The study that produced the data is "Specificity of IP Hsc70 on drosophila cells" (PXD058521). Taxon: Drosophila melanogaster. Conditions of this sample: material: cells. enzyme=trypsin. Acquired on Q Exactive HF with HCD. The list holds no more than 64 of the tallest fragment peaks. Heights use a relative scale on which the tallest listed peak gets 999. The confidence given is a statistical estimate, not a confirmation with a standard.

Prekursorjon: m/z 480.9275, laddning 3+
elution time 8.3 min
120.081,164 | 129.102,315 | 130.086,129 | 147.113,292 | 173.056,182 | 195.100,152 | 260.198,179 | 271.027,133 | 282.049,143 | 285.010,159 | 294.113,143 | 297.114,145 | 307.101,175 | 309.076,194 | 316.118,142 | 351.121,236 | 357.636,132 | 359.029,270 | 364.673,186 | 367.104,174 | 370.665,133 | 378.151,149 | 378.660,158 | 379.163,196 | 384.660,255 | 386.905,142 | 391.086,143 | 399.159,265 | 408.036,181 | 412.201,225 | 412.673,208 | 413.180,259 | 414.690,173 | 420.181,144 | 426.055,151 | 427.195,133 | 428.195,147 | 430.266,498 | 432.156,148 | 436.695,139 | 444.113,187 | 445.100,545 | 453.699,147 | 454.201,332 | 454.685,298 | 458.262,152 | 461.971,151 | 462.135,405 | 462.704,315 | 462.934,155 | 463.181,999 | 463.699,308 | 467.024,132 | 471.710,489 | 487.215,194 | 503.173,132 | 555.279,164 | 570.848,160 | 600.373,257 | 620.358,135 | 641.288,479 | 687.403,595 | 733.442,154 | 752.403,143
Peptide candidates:
1. GDKGEPGLSGLP[Oxidation]GLK [favoured, 75%]
2. none of these [outside chance, 25%]
Observed mass: 1439.761 Da
Ions assigned: 129.10 = y1-H2O, 130.09 = y1-NH3, 147.11 = y1, 173.06 = b2, 260.20 = y2, 412.20 = b9-H2O 2+, 430.27 = y4, 487.22 = b5, 600.37 = y6, 641.29 = b7, 687.40 = y7